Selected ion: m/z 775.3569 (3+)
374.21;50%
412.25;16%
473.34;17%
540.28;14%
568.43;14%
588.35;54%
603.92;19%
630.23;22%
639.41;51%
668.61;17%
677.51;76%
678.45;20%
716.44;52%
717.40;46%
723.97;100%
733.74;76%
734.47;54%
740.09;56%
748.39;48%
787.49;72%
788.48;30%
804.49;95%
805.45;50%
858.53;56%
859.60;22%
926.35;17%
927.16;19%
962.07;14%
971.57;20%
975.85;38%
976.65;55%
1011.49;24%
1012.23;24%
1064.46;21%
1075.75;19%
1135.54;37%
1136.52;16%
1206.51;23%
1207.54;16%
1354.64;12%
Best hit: (+43.01)-ADRDESSPYAAM(+15.99)LAAQDVAQR (medium)
Measured neutral mass: 2323.049 Da
What each peak is:
374.21	y3
473.34	y4
588.35	y5
716.44	y6
787.49	y7
858.53	y8
971.57	y9
804.49	y15^2
630.23	b5
1064.46	b9
1135.54	b10
568.43	b10^2
1206.51	b11
603.92	b11^2
677.51	b12^2
733.74	b13^2
926.35	b17^2
975.85	b18^2
1011.49	b19^2
1075.75	b20^2
668.61	b12-H2O^2
788.48	y7+i
859.60	y8+i
1136.52	b10+i
1207.54	b11+i

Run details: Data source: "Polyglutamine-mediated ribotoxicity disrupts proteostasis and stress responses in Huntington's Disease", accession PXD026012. Species listed for the study: Homo sapiens and Mus musculus. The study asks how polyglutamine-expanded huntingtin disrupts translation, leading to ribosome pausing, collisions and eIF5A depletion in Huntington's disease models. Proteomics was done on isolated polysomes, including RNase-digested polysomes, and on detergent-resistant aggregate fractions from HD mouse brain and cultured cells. Sample details: method: CID, ion trap MS/MS peak list (MaxQuant). Cleaved with trypsin. Fragments were measured at unit resolution, so match them within 0.5 m/z.